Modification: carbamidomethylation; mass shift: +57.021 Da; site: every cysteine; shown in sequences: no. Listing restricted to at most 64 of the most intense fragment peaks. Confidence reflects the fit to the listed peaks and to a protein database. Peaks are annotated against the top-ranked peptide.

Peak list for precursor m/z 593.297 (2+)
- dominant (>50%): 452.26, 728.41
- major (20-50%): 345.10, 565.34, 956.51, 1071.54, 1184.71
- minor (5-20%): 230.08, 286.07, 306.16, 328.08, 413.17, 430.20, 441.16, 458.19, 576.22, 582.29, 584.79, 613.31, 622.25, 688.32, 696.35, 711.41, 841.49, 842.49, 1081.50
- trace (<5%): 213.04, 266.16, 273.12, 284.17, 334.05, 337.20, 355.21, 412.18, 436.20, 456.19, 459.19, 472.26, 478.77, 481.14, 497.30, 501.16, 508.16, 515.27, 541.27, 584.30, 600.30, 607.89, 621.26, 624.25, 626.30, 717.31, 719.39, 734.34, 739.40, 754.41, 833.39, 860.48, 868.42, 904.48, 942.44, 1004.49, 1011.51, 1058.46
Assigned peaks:
y2+ +HK 284.17
y3+ +A 355.21
y4+ +P 452.26
y5+ +I 565.34
y6+ +Y 728.41
y7+ +I 841.49
y8+ +D 956.51
y9+ +D 1071.54
b2+ +ND 230.08
b3+ +D 345.10
b4+ +I 458.19
b5+ +Y 621.26
b6+ +I 734.34
b3-NH3+ 328.08
b4-NH3+ 441.16
b6-NH3+ 717.31
a4+ 430.20
precursor-H2O++ 584.30
precursor-NH3++ 584.79
ID: NDDIYIPAHK - 0.99
Modifications: none
Formula: C53H80N14O17
Calculated monoisotopic mass: 1184.5826 Da
Intensity explained: 61%
From protein: UDP-N-acetylglucosamine 1-carboxyvinyltransferase (murA, A0A1M5KM26)
Location: 286-295
Residues whose order the peaks leave open: H9-K10

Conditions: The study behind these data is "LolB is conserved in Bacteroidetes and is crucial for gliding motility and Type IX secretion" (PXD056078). The sample material stems from Flavobacterium johnsoniae. The protein sample was treated with trypsin for digestion. MS/MS acquired on timsTOF Pro.